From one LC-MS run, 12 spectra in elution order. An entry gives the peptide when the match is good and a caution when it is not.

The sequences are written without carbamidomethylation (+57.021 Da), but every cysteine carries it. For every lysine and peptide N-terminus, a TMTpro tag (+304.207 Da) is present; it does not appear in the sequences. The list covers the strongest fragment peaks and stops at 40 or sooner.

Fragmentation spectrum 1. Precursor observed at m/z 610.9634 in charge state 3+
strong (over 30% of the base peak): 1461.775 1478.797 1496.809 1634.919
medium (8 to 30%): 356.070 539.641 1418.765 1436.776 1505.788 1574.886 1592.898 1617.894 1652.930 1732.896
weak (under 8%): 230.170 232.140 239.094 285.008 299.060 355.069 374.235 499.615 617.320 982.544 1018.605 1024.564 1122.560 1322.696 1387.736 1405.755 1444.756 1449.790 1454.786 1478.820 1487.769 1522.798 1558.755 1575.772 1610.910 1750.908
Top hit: S[Phospho]QDRKS[Phospho]EGR
Match confidence: 0.90
Cleavages seen: 1 of 8 | Neutral mass: 1829.868 Da
Matched peaks:
  232.140 y2
  1018.605 y6-98
  617.320 b3-98

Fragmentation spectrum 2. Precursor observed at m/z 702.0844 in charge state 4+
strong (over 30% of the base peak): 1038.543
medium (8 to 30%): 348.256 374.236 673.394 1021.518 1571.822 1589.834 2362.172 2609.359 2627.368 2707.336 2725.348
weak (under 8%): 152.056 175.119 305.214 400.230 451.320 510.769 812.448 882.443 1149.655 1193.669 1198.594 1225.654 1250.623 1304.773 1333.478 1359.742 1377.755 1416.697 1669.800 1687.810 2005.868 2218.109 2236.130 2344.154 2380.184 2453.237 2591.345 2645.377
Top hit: S[Phospho]PITTNHRPS[Phospho]PDPEQQRPQR
Match confidence: 0.90
Cleavages seen: 5 of 19 | Neutral mass: 2804.308 Da
Matched peaks:
  175.119 y1
  400.230 y3
  812.448 y6
  1038.543 y8
  1250.623 y10
  1021.518 y8-17
  510.769 y8-18^2
  1416.697 y12-98
  2236.130 y19-98
  1193.669 b8-98
  1669.800 b12-98
  305.214 cleaved tag

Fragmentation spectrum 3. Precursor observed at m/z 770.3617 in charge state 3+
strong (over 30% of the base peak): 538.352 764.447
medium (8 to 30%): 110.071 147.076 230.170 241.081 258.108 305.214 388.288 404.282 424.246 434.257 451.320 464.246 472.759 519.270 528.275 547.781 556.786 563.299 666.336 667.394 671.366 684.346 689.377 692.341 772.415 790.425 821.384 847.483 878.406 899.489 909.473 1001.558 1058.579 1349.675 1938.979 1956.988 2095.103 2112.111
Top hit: VSS[Phospho]ETHQGPGT[Phospho]PESK
Match confidence: 0.45
Next best: VS[Phospho]SETHQGPGT[Phospho]PESK, 0.35; VSSET[Phospho]HQGPGT[Phospho]PESK, 0.20
Same sequence; the site is what is uncertain.
Neutral mass: 2308.063 Da
Matched peaks, taking the likeliest candidate:
  451.320 y1
  538.352 y2
  667.394 y3
  764.447 y4
  404.282 b1
  847.483 y5-98
  424.246 y5-98^2
  1001.558 y7-98
  1058.579 y8-98
  689.377 b4-98
  790.425 b5-98
  464.246 b6-98^2
  528.275 b7-98^2
  556.786 b8-98^2
  110.071 imm(H)
  305.214 cleaved tag

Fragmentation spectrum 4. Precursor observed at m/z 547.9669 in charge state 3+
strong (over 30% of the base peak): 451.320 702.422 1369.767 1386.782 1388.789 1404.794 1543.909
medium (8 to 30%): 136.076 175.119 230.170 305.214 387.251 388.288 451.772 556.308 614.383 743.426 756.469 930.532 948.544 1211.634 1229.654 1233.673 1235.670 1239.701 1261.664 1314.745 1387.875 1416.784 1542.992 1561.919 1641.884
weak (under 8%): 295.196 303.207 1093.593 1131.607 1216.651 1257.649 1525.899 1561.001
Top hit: RTAS[Phospho]VEYK
Match confidence: 0.80
Next best: RT[Phospho]ASVEYK, 0.20
Same sequence; the site is what is uncertain.
Neutral mass: 1640.879 Da
Matched peaks, taking the likeliest candidate:
  451.320 y1
  614.383 y2
  743.426 y3
  702.422 b4-98
  930.532 b6-98
  1093.593 b7-98
  1641.884 prec
  136.076 imm(Y)
  305.214 cleaved tag

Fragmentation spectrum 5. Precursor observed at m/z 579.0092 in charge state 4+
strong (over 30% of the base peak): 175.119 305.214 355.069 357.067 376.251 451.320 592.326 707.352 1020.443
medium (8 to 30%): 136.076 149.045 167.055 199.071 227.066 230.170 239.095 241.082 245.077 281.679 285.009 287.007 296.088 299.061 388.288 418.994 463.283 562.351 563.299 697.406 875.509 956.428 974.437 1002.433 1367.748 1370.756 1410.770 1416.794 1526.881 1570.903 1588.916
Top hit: ASEDES[Phospho]DLEDEEEK
Match confidence: 0.90
Cleavages seen: 5 of 13 | Neutral mass: 2312.008 Da
Matched peaks:
  451.320 y1
  376.251 b1
  463.283 b2
  592.326 b3
  707.352 b4
  562.351 y2-18
  281.679 y2-18^2
  1020.443 b7-98
  305.214 cleaved tag

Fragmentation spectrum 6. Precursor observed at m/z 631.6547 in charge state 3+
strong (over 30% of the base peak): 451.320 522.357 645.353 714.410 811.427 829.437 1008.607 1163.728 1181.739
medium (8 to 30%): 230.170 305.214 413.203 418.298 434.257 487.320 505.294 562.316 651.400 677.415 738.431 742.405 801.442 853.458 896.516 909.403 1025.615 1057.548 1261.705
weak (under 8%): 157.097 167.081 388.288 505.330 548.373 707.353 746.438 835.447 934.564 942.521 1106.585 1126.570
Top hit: EAGT[Phospho]PSLDSEAK
Match confidence: 0.98
Cleavages seen: 8 of 11 | Neutral mass: 1891.942 Da
Matched peaks:
  451.320 y1
  522.357 y2
  651.400 y3
  738.431 y4
  853.458 y5
  434.257 b1
  505.294 b2
  562.316 b3
  505.330 y2-17
  835.447 y5-18
  645.353 b4-98
  742.405 b5-98
  829.437 b6-98
  909.403 b6-18
  942.521 b7-98
  1057.548 b8-98
  413.203 internal PSLD
  305.214 cleaved tag

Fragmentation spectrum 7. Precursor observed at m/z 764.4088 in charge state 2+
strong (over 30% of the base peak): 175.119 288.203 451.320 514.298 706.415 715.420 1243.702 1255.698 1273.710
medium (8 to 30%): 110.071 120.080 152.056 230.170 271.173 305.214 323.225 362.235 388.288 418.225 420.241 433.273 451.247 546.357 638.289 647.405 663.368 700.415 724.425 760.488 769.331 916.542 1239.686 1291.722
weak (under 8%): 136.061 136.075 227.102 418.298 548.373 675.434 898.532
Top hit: GALTLSS[Phospho]PEIR
Match confidence: 0.90
Next best: GALTLS[Phospho]SPEIR, 0.10
Same sequence; the site is what is uncertain.
Cleavages seen: 8 of 10 | Neutral mass: 1526.803 Da
Matched peaks, taking the likeliest candidate:
  175.119 y1
  288.203 y2
  514.298 y4
  362.235 b1
  433.273 b2
  546.357 b3
  647.405 b4
  760.488 b5
  271.173 y2-17
  916.542 b7-98
  715.420 prec-98^2
  305.214 cleaved tag

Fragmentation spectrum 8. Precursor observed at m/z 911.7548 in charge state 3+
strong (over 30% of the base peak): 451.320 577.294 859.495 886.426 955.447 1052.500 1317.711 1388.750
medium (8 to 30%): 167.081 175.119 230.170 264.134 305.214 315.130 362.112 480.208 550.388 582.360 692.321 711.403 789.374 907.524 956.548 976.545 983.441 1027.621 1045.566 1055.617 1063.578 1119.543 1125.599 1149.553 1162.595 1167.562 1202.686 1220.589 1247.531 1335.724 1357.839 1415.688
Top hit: RLSES[Phospho]PVFDAPPS[Phospho]PPDSLSDR
Match confidence: 0.85
Next best: RLS[Phospho]ESPVFDAPPS[Phospho]PPDSLSDR, 0.10
Same sequence; the site is what is uncertain.
Cleavages seen: 7 of 20 | Neutral mass: 2732.243 Da
Matched peaks, taking the likeliest candidate:
  175.119 y1
  577.294 y5
  692.321 y6
  789.374 y7
  886.426 y8
  1247.531 y11
  1415.688 b9
  955.447 y9-98
  1052.500 y10-98
  1149.553 y11-98
  1220.589 y12-98
  859.495 b5-98
  956.548 b6-98
  1055.617 b7-98
  1202.686 b8-98
  1317.711 b9-98
  1388.750 b10-98
  362.112 internal PPS[Phospho]
  305.214 cleaved tag

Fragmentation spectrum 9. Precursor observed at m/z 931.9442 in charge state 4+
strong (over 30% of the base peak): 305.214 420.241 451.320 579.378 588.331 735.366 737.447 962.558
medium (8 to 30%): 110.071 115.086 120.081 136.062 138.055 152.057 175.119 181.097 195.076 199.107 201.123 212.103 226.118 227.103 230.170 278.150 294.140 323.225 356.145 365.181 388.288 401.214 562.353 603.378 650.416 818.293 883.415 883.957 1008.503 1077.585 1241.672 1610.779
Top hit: DPAM[Oxidation]SSVTLT[Phospho]PPTS[Phospho]PEEVQTVDPQSAQK
Match confidence: 0.30
Next best: DPAM[Oxidation]SSVT[Phospho]LTPPTS[Phospho]PEEVQTVDPQSAQK, 0.15; DPAM[Oxidation]SSVT[Phospho]LT[Phospho]PPTSPEEVQTVDPQSAQK, 0.10; none of these, 0.45
Same sequence; the site is what is uncertain.
Neutral mass: 3723.748 Da
Matched peaks, taking the likeliest candidate:
  451.320 y1
  579.378 y2
  650.416 y3
  737.447 y4
  962.558 y6
  1077.585 y7
  420.241 b1
  588.331 b3
  735.366 b4
  1008.503 b7
  562.353 y2-17
  181.097 internal PT-18
  199.107 internal PT
  201.123 internal VT
  226.118 internal PQ
  227.103 internal PE
  356.145 internal PEE
  305.214 cleaved tag

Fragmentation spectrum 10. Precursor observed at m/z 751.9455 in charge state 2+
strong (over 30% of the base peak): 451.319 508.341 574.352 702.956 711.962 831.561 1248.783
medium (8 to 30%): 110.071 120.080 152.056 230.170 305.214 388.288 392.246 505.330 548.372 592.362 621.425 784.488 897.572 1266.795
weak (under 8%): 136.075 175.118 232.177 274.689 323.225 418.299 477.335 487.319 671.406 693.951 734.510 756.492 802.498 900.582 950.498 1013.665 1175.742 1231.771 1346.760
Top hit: SLS[Phospho]PIIGK
Match confidence: 0.99
Cleavages seen: 7 of 7 | Neutral mass: 1501.876 Da
Matched peaks:
  451.319 y1
  508.341 y2
  621.425 y3
  734.510 y4
  831.561 y5
  392.246 b1
  505.330 b2
  900.582 y6-98
  1013.665 y7-98
  487.319 b2-18
  574.352 b3-98
  671.406 b4-98
  784.488 b5-98
  897.572 b6-98
  477.335 a2
  702.956 prec-98^2
  305.214 cleaved tag

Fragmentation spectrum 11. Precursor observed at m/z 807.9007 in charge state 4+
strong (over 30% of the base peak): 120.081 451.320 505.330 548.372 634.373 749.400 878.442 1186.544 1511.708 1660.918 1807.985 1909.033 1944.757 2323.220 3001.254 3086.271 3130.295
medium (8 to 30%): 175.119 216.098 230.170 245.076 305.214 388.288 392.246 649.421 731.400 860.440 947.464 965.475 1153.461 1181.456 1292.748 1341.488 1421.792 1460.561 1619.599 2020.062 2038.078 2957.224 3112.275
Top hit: SLEDESQETFGS[Phospho]LEKENLESLR
Match confidence: 0.98
Cleavages seen: 11 of 21 | Neutral mass: 3227.574 Da
Matched peaks:
  175.119 y1
  731.400 y6
  860.440 y7
  1292.748 y8
  1421.792 y9
  392.246 b1
  505.330 b2
  634.373 b3
  749.400 b4
  878.442 b5
  965.475 b6
  1660.918 y12-98
  1807.985 y13-98
  1909.033 y14-98
  2038.078 y15-98
  947.464 b6-18
  216.098 internal SQ
  245.076 internal ED
  120.081 imm(F)
  305.214 cleaved tag

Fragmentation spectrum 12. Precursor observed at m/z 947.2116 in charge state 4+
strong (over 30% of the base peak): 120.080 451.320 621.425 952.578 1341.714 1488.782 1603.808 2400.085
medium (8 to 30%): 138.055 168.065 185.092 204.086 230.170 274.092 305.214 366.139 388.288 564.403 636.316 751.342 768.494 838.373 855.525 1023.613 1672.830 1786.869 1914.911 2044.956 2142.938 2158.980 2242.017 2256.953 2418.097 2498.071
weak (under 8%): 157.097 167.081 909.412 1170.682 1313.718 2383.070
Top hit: SEDDSAKFDS[Phospho]NEEDTASVFAPSFGLK
Match confidence: 0.75
Next best: SEDDSAKFDSNEEDTAS[Phospho]VFAPSFGLK, 0.15; SEDDSAKFDSNEEDT[Phospho]ASVFAPSFGLK, 0.10
Same sequence; the site is what is uncertain.
Neutral mass: 3784.817 Da
Matched peaks, taking the likeliest candidate:
  451.320 y1
  564.403 y2
  621.425 y3
  768.494 y4
  855.525 y5
  952.578 y6
  1023.613 y7
  1170.682 y8
  636.316 b3
  751.342 b4
  838.373 b5
  909.412 b6
  1341.714 b7
  1488.782 b8
  1603.808 b9
  2142.938 b13
  1672.830 b10-98
  1786.869 b11-98
  2044.956 b13-98
  1313.718 a7
  157.097 internal PS-28
  167.081 internal PS-18
  185.092 internal PS
  120.080 imm(F)
  305.214 cleaved tag

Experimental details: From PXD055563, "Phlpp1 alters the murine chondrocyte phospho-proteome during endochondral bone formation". The sample material stems from Mus musculus. The sample: material: chondrocytes; extract: phosphopeptide enriched (Fe-NTA); fraction: 09. Protease: trypsin. Data were collected on Orbitrap Fusion Lumos.